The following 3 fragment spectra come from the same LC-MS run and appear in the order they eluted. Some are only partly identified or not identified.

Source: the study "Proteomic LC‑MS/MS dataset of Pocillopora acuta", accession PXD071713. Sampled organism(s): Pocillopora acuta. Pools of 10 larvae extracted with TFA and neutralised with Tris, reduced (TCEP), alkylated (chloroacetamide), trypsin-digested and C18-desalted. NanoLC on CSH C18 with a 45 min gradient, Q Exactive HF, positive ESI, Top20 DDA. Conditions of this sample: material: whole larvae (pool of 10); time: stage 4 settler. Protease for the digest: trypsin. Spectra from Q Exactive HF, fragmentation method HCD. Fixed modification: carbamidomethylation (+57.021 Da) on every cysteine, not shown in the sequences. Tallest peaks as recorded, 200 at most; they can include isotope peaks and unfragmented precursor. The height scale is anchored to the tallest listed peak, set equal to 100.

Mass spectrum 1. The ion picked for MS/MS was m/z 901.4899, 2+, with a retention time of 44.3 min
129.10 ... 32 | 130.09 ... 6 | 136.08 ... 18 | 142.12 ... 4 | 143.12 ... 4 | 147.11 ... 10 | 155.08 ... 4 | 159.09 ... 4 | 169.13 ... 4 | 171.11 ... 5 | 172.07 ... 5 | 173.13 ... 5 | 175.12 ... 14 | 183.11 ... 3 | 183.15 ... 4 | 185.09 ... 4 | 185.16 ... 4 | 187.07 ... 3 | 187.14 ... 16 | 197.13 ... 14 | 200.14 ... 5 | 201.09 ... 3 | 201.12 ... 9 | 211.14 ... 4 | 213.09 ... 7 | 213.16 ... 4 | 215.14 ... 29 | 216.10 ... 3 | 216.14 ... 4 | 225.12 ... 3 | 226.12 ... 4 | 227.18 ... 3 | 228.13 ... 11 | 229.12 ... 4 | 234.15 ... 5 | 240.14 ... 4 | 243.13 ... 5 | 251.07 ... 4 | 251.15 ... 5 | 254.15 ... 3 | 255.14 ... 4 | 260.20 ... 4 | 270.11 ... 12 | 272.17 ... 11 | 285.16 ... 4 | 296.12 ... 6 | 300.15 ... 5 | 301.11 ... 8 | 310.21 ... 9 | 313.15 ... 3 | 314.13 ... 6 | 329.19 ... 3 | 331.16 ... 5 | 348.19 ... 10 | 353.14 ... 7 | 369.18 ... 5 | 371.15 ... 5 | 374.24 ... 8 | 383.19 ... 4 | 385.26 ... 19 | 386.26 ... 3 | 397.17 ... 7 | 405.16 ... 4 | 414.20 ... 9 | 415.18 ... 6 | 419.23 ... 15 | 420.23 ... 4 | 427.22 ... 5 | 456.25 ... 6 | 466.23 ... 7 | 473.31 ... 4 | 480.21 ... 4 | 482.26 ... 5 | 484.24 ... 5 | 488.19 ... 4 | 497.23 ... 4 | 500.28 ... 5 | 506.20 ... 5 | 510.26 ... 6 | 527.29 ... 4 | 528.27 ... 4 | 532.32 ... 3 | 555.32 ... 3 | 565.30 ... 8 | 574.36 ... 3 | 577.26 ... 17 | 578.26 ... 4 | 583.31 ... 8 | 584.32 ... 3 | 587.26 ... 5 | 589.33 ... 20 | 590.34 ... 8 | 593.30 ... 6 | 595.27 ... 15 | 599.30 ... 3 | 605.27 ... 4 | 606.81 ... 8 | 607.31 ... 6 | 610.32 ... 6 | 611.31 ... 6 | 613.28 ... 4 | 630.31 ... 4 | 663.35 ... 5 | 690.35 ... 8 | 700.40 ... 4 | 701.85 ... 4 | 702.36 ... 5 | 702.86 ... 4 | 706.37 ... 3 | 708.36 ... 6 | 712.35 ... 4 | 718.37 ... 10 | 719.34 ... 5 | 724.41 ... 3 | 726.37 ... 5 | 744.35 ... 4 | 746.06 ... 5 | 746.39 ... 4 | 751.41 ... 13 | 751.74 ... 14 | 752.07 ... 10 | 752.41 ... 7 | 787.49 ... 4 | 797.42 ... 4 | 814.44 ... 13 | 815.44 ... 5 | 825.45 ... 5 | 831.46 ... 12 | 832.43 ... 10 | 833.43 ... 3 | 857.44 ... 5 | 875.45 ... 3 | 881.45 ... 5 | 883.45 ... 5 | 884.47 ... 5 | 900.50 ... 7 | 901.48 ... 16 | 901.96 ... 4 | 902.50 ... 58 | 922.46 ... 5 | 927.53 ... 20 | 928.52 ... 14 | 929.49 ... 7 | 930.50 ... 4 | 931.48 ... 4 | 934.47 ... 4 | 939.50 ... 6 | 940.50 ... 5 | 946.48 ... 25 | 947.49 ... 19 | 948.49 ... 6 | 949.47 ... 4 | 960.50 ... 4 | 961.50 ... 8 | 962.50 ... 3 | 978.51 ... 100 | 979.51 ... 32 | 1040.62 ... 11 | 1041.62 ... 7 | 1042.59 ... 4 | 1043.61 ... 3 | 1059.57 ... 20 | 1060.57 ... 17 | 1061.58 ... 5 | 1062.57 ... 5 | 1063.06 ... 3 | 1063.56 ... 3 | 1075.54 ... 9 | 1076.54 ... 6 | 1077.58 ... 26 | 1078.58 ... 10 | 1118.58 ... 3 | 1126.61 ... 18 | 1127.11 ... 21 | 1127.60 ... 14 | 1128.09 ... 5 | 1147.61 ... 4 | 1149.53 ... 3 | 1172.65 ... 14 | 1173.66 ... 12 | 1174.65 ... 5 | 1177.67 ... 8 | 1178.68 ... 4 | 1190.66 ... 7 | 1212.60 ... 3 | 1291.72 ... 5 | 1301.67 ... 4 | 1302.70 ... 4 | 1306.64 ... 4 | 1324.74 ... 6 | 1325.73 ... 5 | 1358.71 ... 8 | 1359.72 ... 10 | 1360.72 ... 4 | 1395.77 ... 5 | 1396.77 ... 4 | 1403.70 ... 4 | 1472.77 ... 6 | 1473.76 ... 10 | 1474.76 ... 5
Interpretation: LTINGELIDLEGLANSK picked at isotope +2, 90% or LTIN(+0.98)GELIDLEGLANSK picked at isotope +1, 10%
The extra dalton could be deamidation or an isotope peak.
Molecular formula: C78H134N20O28
Order taken from the database: L1-T2, G5-E6
Annotated peaks under the best match:
147.11: y1
234.15: y2
348.19: y3
419.23: y4
532.32: y5
589.33: y6
718.37: y7
831.46: y8
946.48: y9
1059.57: y10
1172.65: y11
1358.71: y13
1472.77: y14
215.14: b2
129.10: y1-H2O
130.09: y1-NH3
331.16: y3-NH3
814.44: y8-NH3
197.13: b2-H2O
310.21: b3-H2O
482.26: b5-NH3
610.32: b6-H2O
611.31: b6-NH3
187.14: a2
300.15: int GEL
301.11: int NGE
414.20: int INGE
415.18: int DLEG
216.14: b2 13C
420.23: y4 13C
590.34: y6 13C
815.44: y8-NH3 13C
947.49: y9 13C
948.49: y9 13C2
1060.57: y10 13C
1061.58: y10 13C2
1062.57: y10 13C3
1173.66: y11 13C
1359.72: y13 13C
1360.72: y13 13C2

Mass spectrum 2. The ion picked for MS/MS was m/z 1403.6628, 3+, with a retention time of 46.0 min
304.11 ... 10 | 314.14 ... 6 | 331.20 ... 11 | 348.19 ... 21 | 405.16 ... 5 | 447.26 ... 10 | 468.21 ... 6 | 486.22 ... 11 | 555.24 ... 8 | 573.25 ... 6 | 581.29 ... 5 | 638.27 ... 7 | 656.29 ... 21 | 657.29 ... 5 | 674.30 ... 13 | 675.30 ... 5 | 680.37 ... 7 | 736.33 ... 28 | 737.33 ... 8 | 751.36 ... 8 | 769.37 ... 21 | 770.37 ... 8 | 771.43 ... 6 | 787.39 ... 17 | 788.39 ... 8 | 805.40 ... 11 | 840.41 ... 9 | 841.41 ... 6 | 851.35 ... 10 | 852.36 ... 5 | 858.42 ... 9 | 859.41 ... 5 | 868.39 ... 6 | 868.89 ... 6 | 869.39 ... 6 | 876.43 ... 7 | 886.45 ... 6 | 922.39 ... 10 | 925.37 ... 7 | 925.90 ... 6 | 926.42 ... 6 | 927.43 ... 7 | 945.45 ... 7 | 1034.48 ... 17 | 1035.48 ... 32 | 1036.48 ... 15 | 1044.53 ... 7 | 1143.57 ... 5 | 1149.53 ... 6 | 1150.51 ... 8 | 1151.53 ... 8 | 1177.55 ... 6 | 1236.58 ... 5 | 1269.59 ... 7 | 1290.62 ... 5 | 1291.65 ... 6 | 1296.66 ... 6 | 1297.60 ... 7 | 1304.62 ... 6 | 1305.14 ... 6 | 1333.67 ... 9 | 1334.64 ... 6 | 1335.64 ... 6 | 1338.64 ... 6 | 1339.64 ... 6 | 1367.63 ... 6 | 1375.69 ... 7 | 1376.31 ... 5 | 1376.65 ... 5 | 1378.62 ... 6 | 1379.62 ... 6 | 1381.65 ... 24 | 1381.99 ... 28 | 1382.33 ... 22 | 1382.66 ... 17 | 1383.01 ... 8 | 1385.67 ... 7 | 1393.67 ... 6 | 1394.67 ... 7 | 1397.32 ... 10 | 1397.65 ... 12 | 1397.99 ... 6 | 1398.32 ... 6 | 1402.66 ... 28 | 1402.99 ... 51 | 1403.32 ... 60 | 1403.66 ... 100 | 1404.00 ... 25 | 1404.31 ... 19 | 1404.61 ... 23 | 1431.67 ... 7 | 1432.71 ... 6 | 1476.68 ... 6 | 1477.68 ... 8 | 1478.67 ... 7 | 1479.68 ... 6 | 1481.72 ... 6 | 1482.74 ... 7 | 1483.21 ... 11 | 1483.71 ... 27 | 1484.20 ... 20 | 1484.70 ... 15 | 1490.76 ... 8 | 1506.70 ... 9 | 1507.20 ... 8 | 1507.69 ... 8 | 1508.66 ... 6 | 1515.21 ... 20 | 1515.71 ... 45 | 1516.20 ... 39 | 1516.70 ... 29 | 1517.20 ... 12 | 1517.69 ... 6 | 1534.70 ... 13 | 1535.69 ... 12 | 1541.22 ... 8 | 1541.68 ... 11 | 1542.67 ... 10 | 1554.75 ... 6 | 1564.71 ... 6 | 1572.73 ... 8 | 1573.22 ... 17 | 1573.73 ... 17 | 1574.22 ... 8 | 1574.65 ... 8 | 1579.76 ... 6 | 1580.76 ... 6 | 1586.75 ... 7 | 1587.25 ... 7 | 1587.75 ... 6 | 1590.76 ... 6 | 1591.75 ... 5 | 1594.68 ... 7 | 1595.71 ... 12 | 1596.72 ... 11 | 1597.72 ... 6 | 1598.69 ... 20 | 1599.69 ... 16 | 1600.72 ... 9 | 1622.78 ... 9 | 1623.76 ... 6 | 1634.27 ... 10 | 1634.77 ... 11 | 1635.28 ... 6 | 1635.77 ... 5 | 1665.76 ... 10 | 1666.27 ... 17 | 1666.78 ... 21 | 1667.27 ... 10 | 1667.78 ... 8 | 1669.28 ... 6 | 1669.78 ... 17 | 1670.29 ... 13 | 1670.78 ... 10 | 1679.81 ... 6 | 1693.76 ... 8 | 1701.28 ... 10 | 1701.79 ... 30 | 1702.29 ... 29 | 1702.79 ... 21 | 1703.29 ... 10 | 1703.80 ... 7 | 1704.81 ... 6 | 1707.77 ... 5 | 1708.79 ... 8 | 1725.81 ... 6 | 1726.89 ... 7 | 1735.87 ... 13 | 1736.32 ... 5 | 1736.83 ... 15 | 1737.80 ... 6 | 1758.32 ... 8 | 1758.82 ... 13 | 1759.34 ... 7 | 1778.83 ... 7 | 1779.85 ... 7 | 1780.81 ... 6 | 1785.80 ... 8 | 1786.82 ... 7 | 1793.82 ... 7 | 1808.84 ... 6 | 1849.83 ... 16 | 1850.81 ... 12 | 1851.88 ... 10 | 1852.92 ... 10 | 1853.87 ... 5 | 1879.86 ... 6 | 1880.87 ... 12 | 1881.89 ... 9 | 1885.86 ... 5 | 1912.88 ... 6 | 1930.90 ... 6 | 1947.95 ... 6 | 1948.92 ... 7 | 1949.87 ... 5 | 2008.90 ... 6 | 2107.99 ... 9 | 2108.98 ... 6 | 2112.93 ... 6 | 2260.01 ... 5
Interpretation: ATETTSTIASVDPAKFDVIFYVGGHGPM(+15.99)FDLADCEVSNK picked at isotope +3, 85% or ATETTSTIASVDPAKFDVIFYVGGHGP(+15.99)MFDLADCEVSNK picked at isotope +3, 5%
Localization is not certain.
Molecular formula: C185H281N45O63S2
Protein match: DJ-1/PfpI domain-containing protein (PMEA_00004279, A0AAU9WCP5)
Protein positions: 109-147
Order taken from the database: A1-T5, S6-I8, S10-V11, P13-D17, V18-I19, F20-G24, P27-M28, C34-E35, S37-K39
Annotated peaks under the best match:
348.19: y3
447.26: y4
736.33: y6
851.35: y7
922.39: y8
1035.48: y9
1150.51: y10
1297.60: y11
1541.68: y13
1598.69: y14
868.39: y15^2+
1515.21: y27^2+
1572.73: y28^2+
1665.76: y30^2+
1701.28: y31^2+
1851.88: y34^2+
805.40: b8
876.43: b9
1177.55: b12
1735.87: b17
1947.95: b19
1483.21: y27-CH4SO^2+
1506.70: y27-NH3^2+
2008.90: y37-NH3^2+
486.22: b5-H2O
573.25: b6-H2O
674.30: b7-H2O
787.39: b8-H2O
858.42: b9-H2O
945.45: b10-H2O
1044.53: b11-H2O
859.41: b17-H2O^2+
1634.27: b31-NH3^2+
1669.28: b32-H2O^2+
1669.78: b32-NH3^2+
1402.66: parent^3+
675.30: b7-H2O 13C
737.33: y6 13C
788.39: b8-H2O 13C
868.89: y15^2+ 13C
869.39: y15^2+ 13C2
1036.48: y9 13C
1402.99: parent^3+ 13C
1403.32: parent^3+ 13C2
1483.71: y27-CH4SO^2+ 13C
1484.20: y27-CH4SO^2+ 13C2
1484.70: y27-CH4SO^2+ 13C3
1507.20: y27-NH3^2+ 13C
1507.69: y27-NH3^2+ 13C2
1515.71: y27^2+ 13C
1516.20: y27^2+ 13C2
1516.70: y27^2+ 13C3
1542.67: y13 13C
1573.22: y28^2+ 13C
1573.73: y28^2+ 13C2
1574.22: y28^2+ 13C3
1599.69: y14 13C
1634.77: b31-NH3^2+ 13C
1635.28: b31-NH3^2+ 13C2
1635.77: b31-NH3^2+ 13C3
1666.27: y30^2+ 13C
1666.78: y30^2+ 13C2
1667.27: y30^2+ 13C3
1670.29: b32-NH3^2+ 13C
1670.78: b32-NH3^2+ 13C2
1701.79: y31^2+ 13C
1702.29: y31^2+ 13C2
1702.79: y31^2+ 13C3

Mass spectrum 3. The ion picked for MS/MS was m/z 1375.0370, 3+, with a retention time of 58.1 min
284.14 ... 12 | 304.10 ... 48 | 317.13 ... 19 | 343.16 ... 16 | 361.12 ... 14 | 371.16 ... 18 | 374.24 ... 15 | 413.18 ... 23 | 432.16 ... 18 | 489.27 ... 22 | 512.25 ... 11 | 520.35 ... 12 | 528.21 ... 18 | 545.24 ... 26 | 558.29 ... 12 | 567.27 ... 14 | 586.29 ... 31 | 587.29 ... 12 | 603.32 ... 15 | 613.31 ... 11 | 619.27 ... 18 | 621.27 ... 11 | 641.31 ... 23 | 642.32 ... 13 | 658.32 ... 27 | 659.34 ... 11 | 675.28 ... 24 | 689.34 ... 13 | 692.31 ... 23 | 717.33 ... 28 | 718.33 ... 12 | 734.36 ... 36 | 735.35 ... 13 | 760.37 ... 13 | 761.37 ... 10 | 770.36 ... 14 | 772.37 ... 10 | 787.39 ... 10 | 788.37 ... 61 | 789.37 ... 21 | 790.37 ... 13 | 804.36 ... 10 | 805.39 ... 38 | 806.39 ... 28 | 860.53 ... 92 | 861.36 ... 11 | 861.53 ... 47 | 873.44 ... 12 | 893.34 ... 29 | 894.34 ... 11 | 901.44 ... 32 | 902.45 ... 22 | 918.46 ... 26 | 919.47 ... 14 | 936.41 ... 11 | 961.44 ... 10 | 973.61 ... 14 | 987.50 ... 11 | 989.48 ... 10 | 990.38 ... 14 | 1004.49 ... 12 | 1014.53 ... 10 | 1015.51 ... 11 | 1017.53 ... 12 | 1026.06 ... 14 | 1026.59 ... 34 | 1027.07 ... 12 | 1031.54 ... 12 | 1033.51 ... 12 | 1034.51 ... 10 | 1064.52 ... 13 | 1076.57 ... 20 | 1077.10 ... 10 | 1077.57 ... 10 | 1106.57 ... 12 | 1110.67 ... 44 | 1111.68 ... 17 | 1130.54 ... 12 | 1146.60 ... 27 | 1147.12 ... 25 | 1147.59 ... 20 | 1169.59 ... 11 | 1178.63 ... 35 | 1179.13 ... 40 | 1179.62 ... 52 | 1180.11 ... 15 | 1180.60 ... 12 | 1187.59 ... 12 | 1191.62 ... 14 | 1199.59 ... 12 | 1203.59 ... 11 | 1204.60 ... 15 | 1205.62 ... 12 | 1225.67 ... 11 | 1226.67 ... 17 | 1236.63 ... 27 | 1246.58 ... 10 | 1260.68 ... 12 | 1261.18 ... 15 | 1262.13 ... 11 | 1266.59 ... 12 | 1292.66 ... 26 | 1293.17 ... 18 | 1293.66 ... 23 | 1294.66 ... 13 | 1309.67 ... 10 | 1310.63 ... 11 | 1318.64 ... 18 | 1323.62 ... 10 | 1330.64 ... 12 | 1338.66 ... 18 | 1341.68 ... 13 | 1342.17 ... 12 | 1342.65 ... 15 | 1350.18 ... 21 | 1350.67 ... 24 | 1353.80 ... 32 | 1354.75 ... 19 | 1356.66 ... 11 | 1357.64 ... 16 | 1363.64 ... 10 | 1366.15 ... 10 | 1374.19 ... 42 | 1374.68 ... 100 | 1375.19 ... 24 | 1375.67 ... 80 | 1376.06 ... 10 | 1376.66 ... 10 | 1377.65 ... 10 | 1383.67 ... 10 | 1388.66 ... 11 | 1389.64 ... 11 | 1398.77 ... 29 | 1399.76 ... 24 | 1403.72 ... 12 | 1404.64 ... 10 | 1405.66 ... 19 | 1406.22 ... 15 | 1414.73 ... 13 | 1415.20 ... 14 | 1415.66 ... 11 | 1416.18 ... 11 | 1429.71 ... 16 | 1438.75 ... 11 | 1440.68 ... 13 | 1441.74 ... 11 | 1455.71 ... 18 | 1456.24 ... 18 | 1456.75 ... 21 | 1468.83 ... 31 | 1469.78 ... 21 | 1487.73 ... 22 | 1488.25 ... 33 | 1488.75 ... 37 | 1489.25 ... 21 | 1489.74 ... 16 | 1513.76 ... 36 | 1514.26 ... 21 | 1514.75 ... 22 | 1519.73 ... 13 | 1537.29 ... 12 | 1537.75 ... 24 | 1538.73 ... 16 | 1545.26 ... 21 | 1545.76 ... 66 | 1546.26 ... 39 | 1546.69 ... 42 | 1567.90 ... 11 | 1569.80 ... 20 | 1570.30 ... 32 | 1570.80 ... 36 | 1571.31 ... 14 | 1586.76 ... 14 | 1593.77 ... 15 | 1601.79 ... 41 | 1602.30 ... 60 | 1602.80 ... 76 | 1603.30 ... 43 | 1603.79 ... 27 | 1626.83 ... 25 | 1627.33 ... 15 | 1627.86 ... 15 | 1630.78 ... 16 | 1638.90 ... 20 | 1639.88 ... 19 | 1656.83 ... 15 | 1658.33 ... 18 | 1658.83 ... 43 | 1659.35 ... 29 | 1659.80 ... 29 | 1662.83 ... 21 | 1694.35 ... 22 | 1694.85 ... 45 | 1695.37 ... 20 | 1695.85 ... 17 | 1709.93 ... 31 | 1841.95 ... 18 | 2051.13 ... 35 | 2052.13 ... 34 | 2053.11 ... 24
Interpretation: FLLDNMAIIDFQDLDGM(+15.99)TPLMAAVDKDHLPTAAFLLK picked at isotope +3, 65% or FLLDNMAIIDFQ(+0.98)DLDGM(+15.99)TPLMAAVDKDHLPTAAFLLK picked at isotope +2, 35%
The extra dalton could be deamidation or an isotope peak.
Protein match: Uncharacterized protein (pdam_00013787, A0A3M6UFL9)
Protein positions: 55-91
Annotated peaks under the best match:
520.35: y4
860.53: y8
973.61: y9
1110.67: y10
1225.67: y11
1353.80: y12
1468.83: y13
1567.90: y14
1638.90: y15
1709.93: y16
2051.13: y19
1026.06: y19^2+
1178.63: y22^2+
1292.66: y24^2+
1350.18: y25^2+
1487.73: y27^2+
1545.26: y28^2+
1601.79: y29^2+
1658.33: y30^2+
374.24: b3
489.27: b4
603.32: b5
734.36: b6
805.39: b7
918.46: b8
1031.54: b9
1146.60: b10
1630.78: b29^2+
1169.59: y22-H2O^2+
1260.68: y24-CH4SO^2+
1341.68: y25-NH3^2+
1569.80: y29-CH4SO^2+
586.29: b5-NH3
717.33: b6-NH3
787.39: b7-H2O
788.37: b7-NH3
901.44: b8-NH3
1014.53: b9-NH3
1403.72: b12-H2O
1519.73: b13-NH3
317.13: int NMA
343.16: int LDN
361.12: int DNM
432.16: int DNMA
587.29: b5-NH3 13C
718.33: b6-NH3 13C
789.37: b7-NH3 13C
790.37: b7-NH3 13C2
861.53: y8 13C
902.45: b8-NH3 13C
919.47: b8 13C
1111.68: y10 13C
1147.59: b10 13C
1179.13: y22^2+ 13C
1179.62: y22^2+ 13C2
1226.67: y11 13C
1261.18: y24-CH4SO^2+ 13C
1342.17: y25-NH3^2+ 13C
1545.76: y28^2+ 13C
1546.26: y28^2+ 13C2
1570.30: y29-CH4SO^2+ 13C
1570.80: y29-CH4SO^2+ 13C2
1571.31: y29-CH4SO^2+ 13C3
1602.30: y29^2+ 13C
1602.80: y29^2+ 13C2
1603.30: y29^2+ 13C3
1658.83: y30^2+ 13C
2052.13: y19 13C